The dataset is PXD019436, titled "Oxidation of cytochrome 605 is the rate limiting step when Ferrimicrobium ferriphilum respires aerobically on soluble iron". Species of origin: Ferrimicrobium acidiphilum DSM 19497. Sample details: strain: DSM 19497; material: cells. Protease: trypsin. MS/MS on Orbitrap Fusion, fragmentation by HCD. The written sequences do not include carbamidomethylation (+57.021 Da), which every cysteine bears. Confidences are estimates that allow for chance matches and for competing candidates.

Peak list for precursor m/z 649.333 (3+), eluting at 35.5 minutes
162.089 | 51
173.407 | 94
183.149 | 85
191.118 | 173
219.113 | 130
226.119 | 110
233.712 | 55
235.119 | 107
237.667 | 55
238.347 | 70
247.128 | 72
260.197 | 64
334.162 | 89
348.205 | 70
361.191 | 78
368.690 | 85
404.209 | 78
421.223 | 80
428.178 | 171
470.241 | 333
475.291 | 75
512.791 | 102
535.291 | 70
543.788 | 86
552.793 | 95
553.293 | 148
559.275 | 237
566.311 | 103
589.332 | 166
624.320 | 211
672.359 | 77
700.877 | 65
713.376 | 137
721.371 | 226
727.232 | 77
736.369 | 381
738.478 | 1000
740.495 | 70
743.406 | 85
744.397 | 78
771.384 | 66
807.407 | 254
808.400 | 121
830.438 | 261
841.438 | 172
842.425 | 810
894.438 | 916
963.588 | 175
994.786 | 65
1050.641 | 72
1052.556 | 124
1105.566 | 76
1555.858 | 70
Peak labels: 260.197 is y2 +IK; 475.291 is y4 +SQ; 589.332 is y5 +N; 736.369 is y6 +M(ox); 368.690 is y6 2+; 807.407 is y7 +A; 404.209 is y7 2+; 894.438 is y8 +S; 552.793 is y10 2+ +PL; 219.113 is b2 +AF; 566.311 is b5 +PHI; 713.376 is b6 +F; 842.425 is b7 +Q(deam); 470.241 is b8 2+ +P; 1052.556 is b9 +L; 743.406 is y7-CH4SO; 830.438 is y8-CH4SO; 543.788 is y10-H2O 2+; 191.118 is a2; 235.119 is PH internal; 348.205 is PHI internal; 624.320 is PHIFQ(deam) internal; 721.371 is PHIFQ(deam)P internal
Proposed peptide: AFPHIFQ(deam)PLSAM(ox)NSQIK
ID confidence: leaning
Next best: n/a